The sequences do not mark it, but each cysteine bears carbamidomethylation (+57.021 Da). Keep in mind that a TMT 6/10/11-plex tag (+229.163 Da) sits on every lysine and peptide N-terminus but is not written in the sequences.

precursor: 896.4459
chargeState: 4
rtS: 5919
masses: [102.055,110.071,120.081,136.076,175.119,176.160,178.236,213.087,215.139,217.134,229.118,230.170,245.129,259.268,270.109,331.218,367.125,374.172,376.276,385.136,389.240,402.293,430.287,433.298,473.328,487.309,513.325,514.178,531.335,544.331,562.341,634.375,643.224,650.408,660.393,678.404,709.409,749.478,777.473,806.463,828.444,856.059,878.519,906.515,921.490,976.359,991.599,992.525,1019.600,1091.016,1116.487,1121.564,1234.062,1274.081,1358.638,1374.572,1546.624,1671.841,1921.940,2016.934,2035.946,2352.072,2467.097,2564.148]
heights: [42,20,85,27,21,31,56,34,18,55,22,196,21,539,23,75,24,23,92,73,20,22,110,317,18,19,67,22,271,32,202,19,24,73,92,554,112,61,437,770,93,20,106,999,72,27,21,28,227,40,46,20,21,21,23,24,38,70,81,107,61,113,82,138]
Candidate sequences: {"TVTFVELPDGDEESYTIVGSAEADPFEGK and a sodium ion in place of a proton (+21.982 Da), position not fixed by the fragments": "high"}
From protein: Transcription elongation factor GreA (greA, P80240) | Observed mass: 3581.754 Da
Interpreted peaks:
m/z 906.515: b6
m/z 806.463: y5
m/z 678.404: b4
m/z 777.473: b5
m/z 433.298: y2
m/z 531.335: b3
m/z 1019.600: b7
m/z 562.341: y3
m/z 230.170: cleaved tag
m/z 2564.148: y22
m/z 2352.072: y20
m/z 709.409: y4
m/z 430.287: b2
m/z 878.519: a6
m/z 660.393: b4-H2O
m/z 376.276: y1
m/z 120.081: imm F
m/z 2467.097: y21
m/z 1921.940: y16
m/z 331.218: b1
m/z 650.408: a4
m/z 385.136: PDGD internal
m/z 921.490: y6
m/z 1671.841: y14
m/z 513.325: b3-H2O
m/z 749.478: a5
m/z 217.134: PF-CO internal
m/z 102.055: imm E
m/z 213.087: PD internal
m/z 544.331: y3-H2O
m/z 992.525: y7
m/z 136.076: imm Y
m/z 643.224: PDGDEE internal
m/z 367.125: GSAE[Cation:Na] internal
m/z 1358.638: y11
m/z 270.109: PDG internal
m/z 374.172: PFE internal
m/z 514.178: PDGDE internal
m/z 402.293: a2
m/z 229.118: VE internal
m/z 245.129: PF internal
m/z 1234.062: y21^2
m/z 991.599: a7
m/z 215.139: TI internal

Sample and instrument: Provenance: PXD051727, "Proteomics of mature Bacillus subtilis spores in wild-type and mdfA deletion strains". The sample is from Bacillus subtilis PY79. Protein cleavage by trypsin. Data acquired on Orbitrap Fusion.